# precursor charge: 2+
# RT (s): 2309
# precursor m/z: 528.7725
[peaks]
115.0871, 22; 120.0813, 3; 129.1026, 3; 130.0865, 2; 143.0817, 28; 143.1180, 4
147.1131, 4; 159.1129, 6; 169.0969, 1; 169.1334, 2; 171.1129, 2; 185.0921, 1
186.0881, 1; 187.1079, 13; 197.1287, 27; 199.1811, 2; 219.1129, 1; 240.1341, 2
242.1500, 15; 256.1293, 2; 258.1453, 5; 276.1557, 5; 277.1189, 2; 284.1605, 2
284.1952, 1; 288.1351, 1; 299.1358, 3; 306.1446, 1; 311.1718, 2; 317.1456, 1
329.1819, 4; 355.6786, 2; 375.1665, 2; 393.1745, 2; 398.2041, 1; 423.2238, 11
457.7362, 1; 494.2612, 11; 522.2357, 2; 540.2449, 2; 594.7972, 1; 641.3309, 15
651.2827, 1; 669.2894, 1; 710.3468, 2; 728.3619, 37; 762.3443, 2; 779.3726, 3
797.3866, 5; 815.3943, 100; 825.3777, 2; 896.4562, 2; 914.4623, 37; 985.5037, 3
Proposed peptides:
* AAVSSFAFEK	secure, 99%
Calculated mass: 1055.5288 Da; Error: +1.6 ppm; Bonds covered: 9 of 9; Source protein: ATP-binding cassette sub-family C member 11 (ABCC11, Q96J66); Protein positions: 236-245; Organism: Homo sapiens; Precursor neutral mass: 1055.530 Da
Ion assignments: 147.1131 is y(1), 276.1557 is y(2), 423.2238 is y(3), 494.2612 is y(4), 641.3309 is y(5), 728.3619 is y(6), 815.3943 is y(7), 914.4623 is y(8), 457.7362 is y(8)^2+, 985.5037 is y(9), 143.0817 is b(2), 242.1500 is b(3), 329.1819 is b(4), 129.1026 is y(1)-H2O, 130.0865 is y(1)-NH3, 258.1453 is y(2)-H2O, 710.3468 is y(6)-H2O, 355.6786 is y(6)-H2O^2+, 797.3866 is y(7)-H2O, 896.4562 is y(8)-H2O, 311.1718 is b(4)-H2O, 398.2041 is b(5)-H2O, 115.0871 is a(2), 143.1180 is internal-AV-CO, 159.1129 is internal-VS-CO, 169.0969 is internal-VS-H2O, 171.1129 is internal-AV, 187.1079 is internal-VS, 219.1129 is internal-FA, 277.1189 is internal-FE, 288.1351 is internal-SFA-H2O, 306.1446 is internal-SFA, 393.1745 is internal-SSFA, 120.0813 is immonium F

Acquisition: Species sampled: Homo sapiens. Digest: trypsin. The peptide ions were fragmented by HCD.